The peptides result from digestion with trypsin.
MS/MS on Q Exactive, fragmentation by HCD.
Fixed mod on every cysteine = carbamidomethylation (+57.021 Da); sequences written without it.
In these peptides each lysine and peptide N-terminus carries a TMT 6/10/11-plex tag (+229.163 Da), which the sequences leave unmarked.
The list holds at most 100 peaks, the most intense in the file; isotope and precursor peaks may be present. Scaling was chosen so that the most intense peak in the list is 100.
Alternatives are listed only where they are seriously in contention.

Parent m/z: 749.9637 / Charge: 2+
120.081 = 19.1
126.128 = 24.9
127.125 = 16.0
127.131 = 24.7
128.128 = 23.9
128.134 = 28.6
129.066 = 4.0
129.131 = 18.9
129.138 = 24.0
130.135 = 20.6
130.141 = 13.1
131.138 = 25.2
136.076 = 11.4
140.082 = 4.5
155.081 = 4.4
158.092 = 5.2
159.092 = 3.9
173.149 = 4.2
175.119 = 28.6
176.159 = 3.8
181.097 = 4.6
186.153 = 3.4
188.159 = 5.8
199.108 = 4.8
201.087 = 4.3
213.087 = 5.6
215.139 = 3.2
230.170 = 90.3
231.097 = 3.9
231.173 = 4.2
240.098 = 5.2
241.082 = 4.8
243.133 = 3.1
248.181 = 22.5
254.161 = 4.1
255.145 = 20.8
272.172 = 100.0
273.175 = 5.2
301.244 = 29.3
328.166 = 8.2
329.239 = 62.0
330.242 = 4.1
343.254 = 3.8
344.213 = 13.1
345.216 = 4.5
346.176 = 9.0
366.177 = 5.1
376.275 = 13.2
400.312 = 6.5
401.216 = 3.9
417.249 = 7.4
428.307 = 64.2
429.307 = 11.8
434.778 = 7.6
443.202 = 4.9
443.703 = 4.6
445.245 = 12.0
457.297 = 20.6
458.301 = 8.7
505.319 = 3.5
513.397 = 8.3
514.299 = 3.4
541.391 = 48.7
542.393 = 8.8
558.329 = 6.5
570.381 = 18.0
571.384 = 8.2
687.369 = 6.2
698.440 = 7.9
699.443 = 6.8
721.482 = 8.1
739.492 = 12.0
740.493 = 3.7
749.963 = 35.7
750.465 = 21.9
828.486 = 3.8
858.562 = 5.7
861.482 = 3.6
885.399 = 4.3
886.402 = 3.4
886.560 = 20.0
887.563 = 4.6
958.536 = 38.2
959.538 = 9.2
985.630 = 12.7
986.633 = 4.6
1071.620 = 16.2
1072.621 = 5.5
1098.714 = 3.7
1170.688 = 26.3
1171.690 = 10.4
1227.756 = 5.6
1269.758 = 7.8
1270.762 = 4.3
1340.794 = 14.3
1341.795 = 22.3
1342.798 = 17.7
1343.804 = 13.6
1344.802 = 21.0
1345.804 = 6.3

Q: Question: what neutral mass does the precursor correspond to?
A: A neutral mass of 1497.913 Da follows from (m/z − 1.00728) × 2.

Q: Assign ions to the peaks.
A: 120.081 (immonium F) | 126.128 (reporter ion) | 127.125 (reporter ion) | 127.131 (reporter ion) | 128.128 (reporter ion) | 128.134 (reporter ion) | 129.131 (reporter ion) | 129.138 (reporter ion) | 130.135 (reporter ion) | 130.141 (reporter ion) | 131.138 (reporter ion) | 158.092 (y1-NH3) | 175.119 (y1) | 181.097 (internal-PT-H2O) | 199.108 (internal-PT) | 215.139 (internal-LE-CO) | 230.170 (intact tag) | 231.173 (intact tag 13C) | 243.133 (internal-LE) | 254.161 (y2-H2O) | 255.145 (y2-NH3) | 272.172 (y2) | 273.175 (y2 13C) | 301.244 (a1) | 328.166 (internal-PTF-H2O) | 329.239 (b1) | 330.242 (b1 13C) | 346.176 (internal-PTF) | 400.312 (a2) | 401.216 (y3) | 428.307 (b2) | 429.307 (b2 13C) | 445.245 (internal-PTFV) | 513.397 (a3) | 514.299 (y4) | 541.391 (b3) | 542.393 (b3 13C) | 558.329 (internal-PTFVL) | 687.369 (internal-PTFVLE) | 721.482 (b5-H2O) | 739.492 (b5) | 740.493 (b5 13C) | 749.963 (prec²⁺) | 750.465 (prec²⁺ 13C) | 858.562 (a6) | 861.482 (y7) | 886.560 (b6) | 887.563 (b6 13C) | 958.536 (y8) | 959.538 (y8 13C) | 985.630 (b7) | 986.633 (b7 13C) | 1071.620 (y9) | 1072.621 (y9 13C) | 1098.714 (b8) | 1170.688 (y10) | 1171.690 (y10 13C) | 1227.756 (b9)

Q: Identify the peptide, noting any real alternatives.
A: VVLPTFVLEPR, 99%